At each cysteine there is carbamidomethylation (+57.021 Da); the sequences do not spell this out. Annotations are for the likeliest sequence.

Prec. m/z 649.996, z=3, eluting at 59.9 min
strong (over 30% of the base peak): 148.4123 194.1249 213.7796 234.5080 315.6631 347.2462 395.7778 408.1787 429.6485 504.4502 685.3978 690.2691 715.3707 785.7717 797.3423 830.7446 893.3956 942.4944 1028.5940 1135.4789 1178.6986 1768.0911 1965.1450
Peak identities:
| m/z | ion |
|---|---|
| 893.40 | y8 |
| 685.40 | b7 |
| 942.49 | b10 +AEG |
| 690.27 | PDQYAD internal |
Candidate sequences:
1) TRSLGVAAEGLPDQYADGK (about even)

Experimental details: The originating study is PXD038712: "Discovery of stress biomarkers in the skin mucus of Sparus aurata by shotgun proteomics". The sample material stems from Sparus aurata. Conditions of this sample: material: skin mucus; treatment: hypoxia. Protein digestion was performed with trypsin. Measurements were performed with Q Exactive as the instrument.